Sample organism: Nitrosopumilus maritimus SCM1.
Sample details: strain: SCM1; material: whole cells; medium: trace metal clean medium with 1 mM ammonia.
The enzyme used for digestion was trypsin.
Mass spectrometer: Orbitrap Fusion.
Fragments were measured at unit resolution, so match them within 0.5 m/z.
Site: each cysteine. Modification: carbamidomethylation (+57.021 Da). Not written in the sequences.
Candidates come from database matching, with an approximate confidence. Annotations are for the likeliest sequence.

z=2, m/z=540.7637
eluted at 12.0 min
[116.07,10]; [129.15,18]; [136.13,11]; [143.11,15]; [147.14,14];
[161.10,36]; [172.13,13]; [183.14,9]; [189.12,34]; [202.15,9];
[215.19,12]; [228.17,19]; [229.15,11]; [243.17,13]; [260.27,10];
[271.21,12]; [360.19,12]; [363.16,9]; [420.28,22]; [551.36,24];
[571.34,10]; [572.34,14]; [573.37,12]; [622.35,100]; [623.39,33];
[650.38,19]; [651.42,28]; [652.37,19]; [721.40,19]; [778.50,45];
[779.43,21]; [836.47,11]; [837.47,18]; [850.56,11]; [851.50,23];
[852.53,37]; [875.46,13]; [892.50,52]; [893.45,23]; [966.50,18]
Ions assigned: 129.15 = y1-18, 147.14 = y1, 161.10 = a2, 189.12 = b2, 243.17 = y2-17, 260.27 = y2, 360.19 = b4, 420.28 = y3, 551.36 = y4, 622.35 = y5, 623.39 = y5 M+1, 721.40 = y6, 778.50 = y7, 779.43 = y7 M+1, 875.46 = y8-17, 892.50 = y8, 893.45 = y8 M+1
Best match: TSNGVAMCLK - 99%
Mods: only the fixed ones
Elemental formula: C43H77N13O15S2
Matched intensity: 58%
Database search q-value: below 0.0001
Source protein: Periplasmic ligand-binding sensor protein (Nmar_0363, A9A475)
Residues: 502-511
Precursor neutral mass: 1079.513 Da